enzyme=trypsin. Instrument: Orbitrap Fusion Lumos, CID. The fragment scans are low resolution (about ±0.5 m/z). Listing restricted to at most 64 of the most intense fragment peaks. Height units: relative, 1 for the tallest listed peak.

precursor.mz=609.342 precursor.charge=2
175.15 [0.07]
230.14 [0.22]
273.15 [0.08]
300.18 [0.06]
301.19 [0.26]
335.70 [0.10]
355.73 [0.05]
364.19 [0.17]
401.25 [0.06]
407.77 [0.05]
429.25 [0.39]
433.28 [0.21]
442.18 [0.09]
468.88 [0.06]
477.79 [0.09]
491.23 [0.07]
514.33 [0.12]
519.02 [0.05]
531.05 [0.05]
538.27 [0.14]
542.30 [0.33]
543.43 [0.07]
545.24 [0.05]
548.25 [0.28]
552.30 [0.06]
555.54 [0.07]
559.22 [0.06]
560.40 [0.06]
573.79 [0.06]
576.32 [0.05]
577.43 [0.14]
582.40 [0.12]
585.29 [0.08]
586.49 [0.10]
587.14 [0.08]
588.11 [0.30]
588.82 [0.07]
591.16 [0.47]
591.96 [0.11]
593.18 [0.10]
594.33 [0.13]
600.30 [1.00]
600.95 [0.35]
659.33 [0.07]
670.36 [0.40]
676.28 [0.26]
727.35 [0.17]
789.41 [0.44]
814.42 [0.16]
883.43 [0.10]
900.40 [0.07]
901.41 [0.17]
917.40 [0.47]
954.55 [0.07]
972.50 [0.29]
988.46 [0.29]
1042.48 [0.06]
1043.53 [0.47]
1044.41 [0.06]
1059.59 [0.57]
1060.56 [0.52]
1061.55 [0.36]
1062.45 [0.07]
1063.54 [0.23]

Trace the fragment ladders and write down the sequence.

Precursor: m/z 609.342; charge: 2+; neutral mass: 1216.669 Da.

y series, reading in from the C-terminus, initial value water plus a proton (19.018):
y1 175.15: +156.13 = R
y? 491.23: +316.08 = a gap that fits C(+57.02) + R (order open)
y? 548.25: +57.02 = G
y? 676.28: +128.03 = Q
y? 789.41: +113.13 = L/I
y? 917.40: +127.99 = Q
Last y ion to MH+: 300.28 = A with the terminal +229.16

In the b series, reading runs from the N-terminus and begins at a proton (1.007):
b1 301.19: +300.18 = A with the terminal +229.16
b2 429.25: +128.06 = Q
b3 542.30: +113.05 = L/I
b4 670.36: +128.06 = Q
b5 727.35: +56.99 = G
b6 814.42: +87.07 = S
b7 901.41: +86.99 = S
b8 972.50: +71.09 = A
b9 1043.53: +71.03 = A
From the last b ion to the whole peptide (MH+, less water): 156.14 = R

Peptide: [TMT6plex]-AQLQGSSAAR | calculated mass: 1216.673 Da. The mass differences alone cannot distinguish L from I.

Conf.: confident
Identified fragments:
| m/z | ion |
|---|---|
| 600.30 | precursor-H2O++ |
| 917.40 | y9+ |
| 1043.53 | b9+ |
| 789.41 | y8+ |
| 670.36 | b4+ |
| 429.25 | b2+ |
| 542.30 | b3+ |
| 972.50 | b8+ |
| 548.25 | y6+ |
| 301.19 | b1+ |
| 676.28 | y7+ |
| 901.41 | b7+ |
| 727.35 | b5+ |
| 814.42 | b6+ |
| 514.33 | a3+ |
| 883.43 | b7-H2O+ |
| 273.15 | a1+ |
| 543.43 | b3+ isotope |
| 954.55 | b8-H2O+ |
| 900.40 | y9-NH3+ |
| 175.15 | y1+ |
| 491.23 | y5+ |
| 659.33 | y7-NH3+ |
| 1044.41 | b9+ isotope |
| 401.25 | a2+ |
| 300.18 | y3-NH3+ |